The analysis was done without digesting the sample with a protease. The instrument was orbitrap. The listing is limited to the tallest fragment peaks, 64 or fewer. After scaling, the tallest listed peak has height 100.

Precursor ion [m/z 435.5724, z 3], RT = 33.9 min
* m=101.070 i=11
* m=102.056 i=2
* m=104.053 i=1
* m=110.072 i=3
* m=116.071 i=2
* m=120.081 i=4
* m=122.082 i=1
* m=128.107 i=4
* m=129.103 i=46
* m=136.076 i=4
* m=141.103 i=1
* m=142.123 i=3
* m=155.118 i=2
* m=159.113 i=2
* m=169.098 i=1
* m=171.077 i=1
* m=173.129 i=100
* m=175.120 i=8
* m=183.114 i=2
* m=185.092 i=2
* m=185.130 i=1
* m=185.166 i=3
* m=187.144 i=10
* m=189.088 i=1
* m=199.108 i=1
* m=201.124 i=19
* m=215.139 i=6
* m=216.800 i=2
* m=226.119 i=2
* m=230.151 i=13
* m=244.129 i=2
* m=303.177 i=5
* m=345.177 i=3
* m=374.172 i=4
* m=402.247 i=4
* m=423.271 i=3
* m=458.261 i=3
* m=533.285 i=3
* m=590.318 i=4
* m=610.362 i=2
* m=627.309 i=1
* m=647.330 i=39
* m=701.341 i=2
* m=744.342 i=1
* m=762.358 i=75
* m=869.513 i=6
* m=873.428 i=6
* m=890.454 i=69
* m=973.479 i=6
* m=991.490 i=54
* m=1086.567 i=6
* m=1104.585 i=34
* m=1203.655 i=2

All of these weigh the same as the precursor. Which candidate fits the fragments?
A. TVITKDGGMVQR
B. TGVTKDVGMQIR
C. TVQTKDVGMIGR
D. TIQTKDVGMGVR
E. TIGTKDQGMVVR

A, sequence TVITKDGGMVQR.

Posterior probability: 99%
Fragment matches: Imm-Q 101.070 | Imm-M 104.053 | a(2) 173.129 | y(1) 175.120 | b(2)-H2O 183.114 | internal IT-CO 187.144 | b(2) 201.124 | internal IT 215.139 | internal TK 230.151 | internal KD 244.129 | y(2) 303.177 | internal TKD 345.177 | y(3) 402.247 | internal ITKD 458.261 | y(4) 533.285 | y(6) 647.330 | y(7)-H2O 744.342 | y(7) 762.358 | y(8)-NH3 873.428 | y(8) 890.454 | y(10)-H2O 1086.567 | y(10) 1104.585 | y(11) 1203.655